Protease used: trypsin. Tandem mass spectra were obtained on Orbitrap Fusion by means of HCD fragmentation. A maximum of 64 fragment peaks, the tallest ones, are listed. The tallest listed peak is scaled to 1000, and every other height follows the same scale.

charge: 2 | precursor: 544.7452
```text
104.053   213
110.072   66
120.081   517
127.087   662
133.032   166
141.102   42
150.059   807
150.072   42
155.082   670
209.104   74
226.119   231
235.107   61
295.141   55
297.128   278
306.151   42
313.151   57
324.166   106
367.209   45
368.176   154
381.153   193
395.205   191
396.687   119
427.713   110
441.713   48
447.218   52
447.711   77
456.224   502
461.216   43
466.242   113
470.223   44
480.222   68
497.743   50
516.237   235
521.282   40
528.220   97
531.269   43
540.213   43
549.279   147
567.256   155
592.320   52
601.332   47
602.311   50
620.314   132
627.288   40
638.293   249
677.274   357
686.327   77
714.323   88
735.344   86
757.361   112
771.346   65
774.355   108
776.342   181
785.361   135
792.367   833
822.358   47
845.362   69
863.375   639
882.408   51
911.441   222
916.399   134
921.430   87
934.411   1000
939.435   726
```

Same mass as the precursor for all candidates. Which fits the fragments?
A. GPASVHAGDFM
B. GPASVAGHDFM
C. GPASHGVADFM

Candidate A, GPASVHAGDFM. The number of matched b and y ions is 17 for A, 14 for B and 13 for C.

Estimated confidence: 99%
Interpreted peaks: 104.053 [Imm-M], 110.072 [Imm-H], 120.081 [Imm-F], 127.087 [a2], 150.059 [y1], 155.082 [b2], 209.104 [int HA], 226.119 [b3], 295.141 [b4-H2O], 297.128 [y2], 313.151 [b4], 324.166 [int SVH], 381.153 [int HAGD], 395.205 [int ASVH], 396.687 [b9^2], 461.216 [b10-H2O^2], 470.223 [b10^2], 516.237 [y10^2], 521.282 [a6], 531.269 [b6-H2O], 540.213 [y5], 549.279 [b6], 592.320 [a7], 602.311 [b7-H2O], 620.314 [b7], 677.274 [y6], 774.355 [b9-H2O], 776.342 [y7], 792.367 [b9], 845.362 [y8-H2O], 863.375 [y8], 911.441 [a10], 916.399 [y9-H2O], 921.430 [b10-H2O], 934.411 [y9], 939.435 [b10]